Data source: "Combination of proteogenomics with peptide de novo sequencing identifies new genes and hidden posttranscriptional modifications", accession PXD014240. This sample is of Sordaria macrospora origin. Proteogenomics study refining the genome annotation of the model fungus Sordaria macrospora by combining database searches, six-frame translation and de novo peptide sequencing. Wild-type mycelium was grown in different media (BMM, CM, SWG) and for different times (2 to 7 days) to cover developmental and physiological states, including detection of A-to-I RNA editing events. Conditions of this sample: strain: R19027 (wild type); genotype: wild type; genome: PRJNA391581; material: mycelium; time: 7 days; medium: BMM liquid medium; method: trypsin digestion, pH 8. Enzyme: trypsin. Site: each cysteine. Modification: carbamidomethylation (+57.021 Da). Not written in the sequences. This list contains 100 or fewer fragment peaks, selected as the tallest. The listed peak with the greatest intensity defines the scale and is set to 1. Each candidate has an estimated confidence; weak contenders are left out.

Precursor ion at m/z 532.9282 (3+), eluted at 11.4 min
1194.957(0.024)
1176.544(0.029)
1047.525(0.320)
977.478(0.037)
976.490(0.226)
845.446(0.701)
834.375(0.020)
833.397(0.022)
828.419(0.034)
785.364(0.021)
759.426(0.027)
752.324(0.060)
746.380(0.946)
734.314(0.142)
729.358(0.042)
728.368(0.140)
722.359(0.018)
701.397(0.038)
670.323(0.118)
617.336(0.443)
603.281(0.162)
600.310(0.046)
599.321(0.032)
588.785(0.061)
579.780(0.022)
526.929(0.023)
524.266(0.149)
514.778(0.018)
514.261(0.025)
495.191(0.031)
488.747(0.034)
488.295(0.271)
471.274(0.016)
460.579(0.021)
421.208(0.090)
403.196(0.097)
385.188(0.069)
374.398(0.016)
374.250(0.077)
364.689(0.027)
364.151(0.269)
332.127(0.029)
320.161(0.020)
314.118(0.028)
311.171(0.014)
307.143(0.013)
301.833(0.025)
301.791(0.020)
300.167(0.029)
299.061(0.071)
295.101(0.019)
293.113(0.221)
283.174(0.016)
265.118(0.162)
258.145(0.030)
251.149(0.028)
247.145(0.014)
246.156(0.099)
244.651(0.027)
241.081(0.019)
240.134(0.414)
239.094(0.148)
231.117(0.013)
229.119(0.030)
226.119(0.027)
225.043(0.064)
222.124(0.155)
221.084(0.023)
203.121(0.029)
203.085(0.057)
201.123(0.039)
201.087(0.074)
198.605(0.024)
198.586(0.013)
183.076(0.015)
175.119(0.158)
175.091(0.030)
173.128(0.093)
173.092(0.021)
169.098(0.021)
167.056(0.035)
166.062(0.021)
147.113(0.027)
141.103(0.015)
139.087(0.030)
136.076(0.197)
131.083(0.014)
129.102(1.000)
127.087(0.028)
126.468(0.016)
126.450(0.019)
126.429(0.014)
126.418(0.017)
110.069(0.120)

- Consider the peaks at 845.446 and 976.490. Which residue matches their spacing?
  A difference of 131.044 is observed; it matches methionine (M), residue mass 131.040.

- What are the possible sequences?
  EKYEAMVEENKAR - secure, 99%

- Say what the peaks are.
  [(136.076, "immonium Y"), (173.092, "internal EA-CO"), (175.091, "internal AM-CO"), (175.119, "y1"), (183.076, "internal EA-H2O"), (201.087, "internal EA"), (201.123, "internal VE-CO"), (203.085, "internal AM"), (203.121, "internal MV-CO"), (229.119, "internal VE"), (231.117, "internal MV"), (240.134, "b2-H2O"), (244.651, "y4(2+)"), (246.156, "y2"), (258.145, "b2"), (265.118, "internal YE-CO"), (293.113, "internal YE"), (300.167, "y5-H2O(2+)"), (314.118, "internal EAM-H2O"), (332.127, "internal EAM"), (364.151, "internal YEA"), (364.689, "y6-H2O(2+)"), (374.250, "y3"), (403.196, "b3-H2O"), (421.208, "b3"), (471.274, "y4-NH3"), (488.295, "y4"), (488.747, "y8(2+)"), (495.191, "internal YEAM"), (524.266, "y9(2+)"), (526.929, "p-H2O(3+)"), (579.780, "y10-H2O(2+)"), (588.785, "y10(2+)"), (599.321, "y5-H2O"), (600.310, "y5-NH3"), (603.281, "b5-H2O"), (617.336, "y5"), (670.323, "y11(2+)"), (728.368, "y6-H2O"), (729.358, "y6-NH3"), (734.314, "b6-H2O"), (746.380, "y6"), (752.324, "b6"), (828.419, "y7-NH3"), (833.397, "b7-H2O"), (834.375, "b7-NH3"), (845.446, "y7"), (976.490, "y8"), (1047.525, "y9")]

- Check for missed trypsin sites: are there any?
  The chain stayed uncut after K2 and K11, which makes 2.

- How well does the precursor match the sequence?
  m/z calculated: 532.9277. Resulting error: +0.9 ppm.

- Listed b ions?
  b2, b3 and b6.